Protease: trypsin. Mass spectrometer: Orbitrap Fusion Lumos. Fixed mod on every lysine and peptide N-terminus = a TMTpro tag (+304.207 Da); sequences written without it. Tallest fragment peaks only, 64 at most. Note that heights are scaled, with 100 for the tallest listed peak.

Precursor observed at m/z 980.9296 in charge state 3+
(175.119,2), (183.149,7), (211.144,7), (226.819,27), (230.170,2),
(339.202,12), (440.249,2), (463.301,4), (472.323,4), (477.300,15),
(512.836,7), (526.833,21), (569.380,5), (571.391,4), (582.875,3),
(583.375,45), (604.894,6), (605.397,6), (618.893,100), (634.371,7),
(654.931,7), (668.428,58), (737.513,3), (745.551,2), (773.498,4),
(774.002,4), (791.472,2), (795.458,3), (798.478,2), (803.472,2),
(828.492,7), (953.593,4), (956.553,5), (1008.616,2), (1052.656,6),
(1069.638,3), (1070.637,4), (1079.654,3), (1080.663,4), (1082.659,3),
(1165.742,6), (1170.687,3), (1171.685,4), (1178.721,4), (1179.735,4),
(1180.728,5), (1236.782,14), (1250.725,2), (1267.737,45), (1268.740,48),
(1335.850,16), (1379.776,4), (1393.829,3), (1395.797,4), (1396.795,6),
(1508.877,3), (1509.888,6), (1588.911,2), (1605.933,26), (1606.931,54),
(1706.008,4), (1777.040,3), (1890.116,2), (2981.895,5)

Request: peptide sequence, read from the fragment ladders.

Neutral mass 2939.767 Da (precursor m/z 980.9296, 3+).

Reading the y ions from the C-terminus, with water plus a proton (19.018) as the start:
y1 175.119: +156.101 = R
y? 472.323: +297.204 = a stretch of undetermined residues
y? 571.391: +99.068 = V
y? 828.492: +257.101 = a gap that fits A + W, or E + Q (order open)
y? 956.553: +128.061 = Q
y? 1069.638: +113.085 = L/I
y? 1170.687: +101.049 = T
y? 1267.737: +97.050 = P
y? 1395.797: +128.060 = Q
y? 1508.877: +113.080 = L/I
y? 1605.933: +97.056 = P
Interval from the last y ion to the full peptide (MH+): 1334.84 = a stretch of undetermined residues

In the b series, reading runs from the N-terminus and begins at a proton (1.007):
b1 737.513: +736.506 = K(+304.21) with the terminal +304.21
b3 953.593: +216.080 = a gap that fits C + L/I, or D + T, or E + S (order open)
b4 1052.656: +99.063 = V
b5 1165.742: +113.086 = L/I
b6 1236.782: +71.040 = A
b7 1335.850: +99.068 = V

From these steps alone: K[gap 216.080]VLAVPLQPTLQ[gap 257.101]V[gap 297.204]R. I and L are not distinguished.

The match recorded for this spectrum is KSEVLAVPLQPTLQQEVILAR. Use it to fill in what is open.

- SE: calculated 216.075, observed 216.080
- QE: calculated 257.101, observed 257.101
- ILA: calculated 297.205, observed 297.204
Total: 2939.767 Da calculated, 2939.767 Da from the precursor.

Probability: 99%
Interpreted peaks: y1 at 175.12, y4 at 472.32, y5 at 571.39, y7 at 828.49, y8 at 956.55, y9 at 1069.64, y10 at 1170.69, y11 at 1267.74, y11^2 at 634.37, y12 at 1395.80, y13 at 1508.88, y14 at 1605.93, y14^2 at 803.47, b1 at 737.51, b3 at 953.59, b3^2 at 477.30, b4 at 1052.66, b4^2 at 526.83, b5 at 1165.74, b5^2 at 583.38, b6 at 1236.78, b6^2 at 618.89, b7 at 1335.85, b7^2 at 668.43, b9^2 at 773.50, y14-17 at 1588.91, internal PL-28 at 183.15, internal PL at 211.14, internal PLQ at 339.20, internal LQPT at 440.25, b9^2 iso1 at 774.00, y9 iso1 at 1070.64, y10 iso1 at 1171.69, y11 iso1 at 1268.74, y12 iso1 at 1396.80